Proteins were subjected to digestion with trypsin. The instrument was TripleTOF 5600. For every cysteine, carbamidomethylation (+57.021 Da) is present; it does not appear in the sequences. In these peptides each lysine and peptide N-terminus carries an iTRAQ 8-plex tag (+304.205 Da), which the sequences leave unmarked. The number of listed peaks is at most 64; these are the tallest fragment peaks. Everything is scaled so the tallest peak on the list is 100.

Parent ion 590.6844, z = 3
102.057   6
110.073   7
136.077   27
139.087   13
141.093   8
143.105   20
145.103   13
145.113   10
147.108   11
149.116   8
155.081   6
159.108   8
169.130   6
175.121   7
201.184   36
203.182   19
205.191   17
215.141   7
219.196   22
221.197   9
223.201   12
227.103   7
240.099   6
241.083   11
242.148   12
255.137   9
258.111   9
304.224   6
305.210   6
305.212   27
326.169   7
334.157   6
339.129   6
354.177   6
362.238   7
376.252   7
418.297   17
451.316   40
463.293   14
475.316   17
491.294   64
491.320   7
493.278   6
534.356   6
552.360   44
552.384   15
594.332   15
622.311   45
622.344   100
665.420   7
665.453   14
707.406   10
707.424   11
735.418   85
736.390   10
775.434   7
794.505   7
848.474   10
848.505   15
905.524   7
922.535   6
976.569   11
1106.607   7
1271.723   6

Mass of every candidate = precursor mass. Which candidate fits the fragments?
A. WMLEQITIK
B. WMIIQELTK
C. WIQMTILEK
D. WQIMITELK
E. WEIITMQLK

B - WMIIQELTK. Totals of matched b and y ions: 5 for A, 10 for B, 2 for C, 4 for D and 2 for E.

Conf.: very high, 99%
Fragment annotation: imm E = 102.06; int LT = 215.14; int QE-H2O = 240.10; int QE = 258.11; whole tag = 305.21; y1 = 451.32; a1 = 463.29; b1 = 491.29; y2-H2O = 534.36; y2 = 552.36; a2 = 594.33; b2 = 622.34; y3 = 665.45; a3 = 707.42; b3 = 735.42; y4 = 794.51; b4 = 848.51; y5-NH3 = 905.52; y5 = 922.54; b5 = 976.57